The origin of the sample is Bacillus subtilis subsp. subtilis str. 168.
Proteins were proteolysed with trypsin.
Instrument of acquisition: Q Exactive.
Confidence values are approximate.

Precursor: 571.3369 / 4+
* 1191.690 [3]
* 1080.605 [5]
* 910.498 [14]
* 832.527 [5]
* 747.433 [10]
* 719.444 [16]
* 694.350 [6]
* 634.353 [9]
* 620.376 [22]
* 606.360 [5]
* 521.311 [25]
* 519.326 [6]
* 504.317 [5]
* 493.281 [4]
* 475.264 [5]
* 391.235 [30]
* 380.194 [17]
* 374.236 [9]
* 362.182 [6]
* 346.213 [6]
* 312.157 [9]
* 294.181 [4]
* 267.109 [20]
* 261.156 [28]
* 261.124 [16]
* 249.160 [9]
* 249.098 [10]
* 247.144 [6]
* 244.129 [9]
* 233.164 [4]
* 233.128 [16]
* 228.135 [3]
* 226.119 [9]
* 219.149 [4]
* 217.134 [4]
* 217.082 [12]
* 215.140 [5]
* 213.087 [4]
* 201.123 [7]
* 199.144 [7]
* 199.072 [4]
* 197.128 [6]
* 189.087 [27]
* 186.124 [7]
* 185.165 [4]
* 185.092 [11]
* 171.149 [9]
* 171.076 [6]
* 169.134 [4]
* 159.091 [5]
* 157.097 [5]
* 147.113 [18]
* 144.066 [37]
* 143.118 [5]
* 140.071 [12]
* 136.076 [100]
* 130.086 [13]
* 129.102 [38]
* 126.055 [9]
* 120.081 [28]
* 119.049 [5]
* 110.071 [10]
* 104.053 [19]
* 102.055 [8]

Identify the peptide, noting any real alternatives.
EHILLSKNVGVPYIVVFLNK
Certainty: very strong

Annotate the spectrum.
147.113	y1
261.156	y2
374.236	y3
521.311	y4
620.376	y5
719.444	y6
832.527	y7
267.109	b2
380.194	b3
493.281	b4
247.144	b4^2
606.360	b5
129.102	y1-H2O
130.086	y1-NH3
244.129	y2-NH3
249.098	b2-H2O
362.182	b3-H2O
475.264	b4-H2O
102.055	a1
157.097	VG internal
169.134	VP-CO internal
171.149	VV-CO internal
197.128	VP internal
199.144	VV internal
201.123	LS internal
228.135	LN internal
233.128	PY-CO internal
261.124	PY internal
346.213	VVF internal
110.071	immonium H
120.081	immonium F
136.076	immonium Y

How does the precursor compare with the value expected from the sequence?
Calculated m/z: 571.3372; error: -0.6 ppm.

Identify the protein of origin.
Elongation factor Tu (tuf, P33166), residues 119 to 138.